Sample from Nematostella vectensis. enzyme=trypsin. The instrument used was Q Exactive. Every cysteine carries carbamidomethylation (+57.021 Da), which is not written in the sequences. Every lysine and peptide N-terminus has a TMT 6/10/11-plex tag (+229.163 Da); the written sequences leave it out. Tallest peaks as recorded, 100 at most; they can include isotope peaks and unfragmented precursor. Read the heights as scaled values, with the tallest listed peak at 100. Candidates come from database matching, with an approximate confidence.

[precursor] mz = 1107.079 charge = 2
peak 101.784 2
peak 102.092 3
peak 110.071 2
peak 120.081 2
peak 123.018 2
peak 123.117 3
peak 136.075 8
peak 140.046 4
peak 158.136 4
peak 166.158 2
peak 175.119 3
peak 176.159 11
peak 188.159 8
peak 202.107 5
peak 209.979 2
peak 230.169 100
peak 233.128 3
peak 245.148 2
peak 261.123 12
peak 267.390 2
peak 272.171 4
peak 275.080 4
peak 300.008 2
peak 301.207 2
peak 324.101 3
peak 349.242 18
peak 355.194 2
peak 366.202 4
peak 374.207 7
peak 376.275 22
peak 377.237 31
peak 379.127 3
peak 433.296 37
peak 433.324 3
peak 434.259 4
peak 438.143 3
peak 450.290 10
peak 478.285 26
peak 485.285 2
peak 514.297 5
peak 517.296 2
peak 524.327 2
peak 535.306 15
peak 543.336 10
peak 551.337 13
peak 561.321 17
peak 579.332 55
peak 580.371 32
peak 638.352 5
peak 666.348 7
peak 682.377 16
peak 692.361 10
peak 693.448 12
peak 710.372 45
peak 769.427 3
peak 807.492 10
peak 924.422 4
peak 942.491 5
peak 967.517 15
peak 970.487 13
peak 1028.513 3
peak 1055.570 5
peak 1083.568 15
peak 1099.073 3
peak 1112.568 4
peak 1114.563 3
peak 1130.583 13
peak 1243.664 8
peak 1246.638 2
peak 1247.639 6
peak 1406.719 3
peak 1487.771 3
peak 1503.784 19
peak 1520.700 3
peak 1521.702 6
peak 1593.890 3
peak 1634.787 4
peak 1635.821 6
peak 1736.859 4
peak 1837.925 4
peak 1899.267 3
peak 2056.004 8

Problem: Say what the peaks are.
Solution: y1 at 376.275, y2 at 433.296, y4 at 693.448, y5 at 807.492, y6 at 967.517, y7 at 1130.583, y8 at 1243.664, y9 at 1406.719, y10 at 1503.784, b1 at 377.237, b2 at 478.285, b3 at 579.332, b4 at 710.372, b6 at 970.487, b7 at 1083.568, b8 at 1246.638, b10 at 1520.700, b3-H2O at 561.321, b4-H2O at 692.361, a1 at 349.242, a2 at 450.290, a3 at 551.337, a4 at 682.377, a6 at 942.491, a7 at 1055.570, internal PY-CO at 233.128, internal PY at 261.123, internal CN at 275.080, internal YC at 324.101, internal PYL at 374.207, internal YCN at 438.143, immonium F at 120.081, immonium Y at 136.075, intact tag at 230.169

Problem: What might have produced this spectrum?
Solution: FTTMPYLYCNIFGK
Probability correct: 99%

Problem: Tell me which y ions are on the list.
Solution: y1, y2, y4, y5, y6, y7, y8, y9 and y10.

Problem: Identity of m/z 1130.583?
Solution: m/z 1130.583, ion y7, the last 7 residues (YCNIFGK), charge 1+.